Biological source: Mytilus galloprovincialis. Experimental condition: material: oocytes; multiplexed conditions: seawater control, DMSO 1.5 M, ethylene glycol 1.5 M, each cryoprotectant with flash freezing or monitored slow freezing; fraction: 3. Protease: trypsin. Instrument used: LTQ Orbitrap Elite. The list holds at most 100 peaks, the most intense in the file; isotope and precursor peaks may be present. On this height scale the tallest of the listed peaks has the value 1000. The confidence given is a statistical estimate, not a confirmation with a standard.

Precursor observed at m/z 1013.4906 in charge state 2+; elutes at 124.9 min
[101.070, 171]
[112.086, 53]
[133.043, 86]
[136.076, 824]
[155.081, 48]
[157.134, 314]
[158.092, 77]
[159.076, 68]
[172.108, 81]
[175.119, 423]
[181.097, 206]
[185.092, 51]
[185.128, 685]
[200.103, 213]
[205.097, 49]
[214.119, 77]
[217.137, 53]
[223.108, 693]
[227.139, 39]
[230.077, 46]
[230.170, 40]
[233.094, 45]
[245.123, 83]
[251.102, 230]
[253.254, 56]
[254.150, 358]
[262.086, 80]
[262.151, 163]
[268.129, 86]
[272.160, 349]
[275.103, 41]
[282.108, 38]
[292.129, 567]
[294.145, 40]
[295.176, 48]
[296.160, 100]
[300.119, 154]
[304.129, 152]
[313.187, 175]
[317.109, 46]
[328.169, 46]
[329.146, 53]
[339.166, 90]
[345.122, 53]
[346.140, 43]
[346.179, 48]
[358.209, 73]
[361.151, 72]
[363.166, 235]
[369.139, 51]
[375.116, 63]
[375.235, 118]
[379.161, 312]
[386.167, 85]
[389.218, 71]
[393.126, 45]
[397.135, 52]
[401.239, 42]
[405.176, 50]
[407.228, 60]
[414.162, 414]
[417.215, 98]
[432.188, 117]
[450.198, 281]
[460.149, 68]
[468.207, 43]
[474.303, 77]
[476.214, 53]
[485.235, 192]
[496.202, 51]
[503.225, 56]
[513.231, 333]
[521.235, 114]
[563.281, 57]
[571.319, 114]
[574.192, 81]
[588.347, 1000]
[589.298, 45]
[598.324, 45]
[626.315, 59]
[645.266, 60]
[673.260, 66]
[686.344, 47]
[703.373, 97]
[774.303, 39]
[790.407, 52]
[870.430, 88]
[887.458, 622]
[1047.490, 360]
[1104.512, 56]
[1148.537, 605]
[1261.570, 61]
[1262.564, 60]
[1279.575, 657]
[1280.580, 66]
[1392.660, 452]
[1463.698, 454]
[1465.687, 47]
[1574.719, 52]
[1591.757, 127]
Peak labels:
- 588.347: y5
- 136.076: imm. Y
- 223.108: SY-CO internal
- 185.128: b2
- 1279.575: y11
- 887.458: y8
- 1148.537: y10
- 292.129: YQ internal
- 1463.698: y13
- 1392.660: y12
- 175.119: y1
- 414.162: PSDN internal
- 1047.490: y9
- 254.150: b3-H2O
- 272.160: b3
- 513.231: PSDNV internal
- 157.134: a2
- 379.161: SYQ internal
- 450.198: ASYQ internal
- 363.166: YQA internal
- 251.102: SY internal
- 200.103: QA internal
- 313.187: QAL internal
- 101.070: imm. Q
- 262.151: y2
- 300.119: PSD internal
- 1591.757: y14
- 375.235: y3
- 571.319: y5-NH3
- 417.215: b4-H2O
- 703.373: y6
- 870.430: y8-NH3
- 133.043: imm. C(cam)
- 245.123: y2-NH3
- 172.108: QA-CO internal
- 262.086: TC(cam) internal
- 158.092: y1-NH3
- 474.303: y4
- 214.119: NV internal
- 358.209: y3-NH3
- 361.151: SYQ-H2O internal
- 460.149: C(cam)PSD internal
- 159.076: AS internal
- 1280.580: y11 13C
- 375.116: MTC(cam)-H2O internal
- 1261.570: y11-H2O
- 1262.564: y11-H2O 13C
- 626.315: PSDNVL internal
- 563.281: b5
- 345.122: C(cam)PS internal
- 112.086: imm. R-NH3
- 329.146: DNV internal
- 790.407: y7
- 1574.719: y14-NH3
- 185.092: PS internal
- 346.179: LMT internal
- 686.344: y6-NH3
- 317.109: SDN internal
- 328.169: LMT-H2O internal
- 230.077: DN internal
- 233.094: MT internal
- 393.126: MTC(cam) internal
- 282.108: PSD-H2O internal
Proposed peptide: IASYQALMTC(cam)PSDNVLSR
Estimated probability: 99%
Calculated mass: 2024.9659 Da | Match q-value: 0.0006 | Order not fixed by the main ion series: I1-A2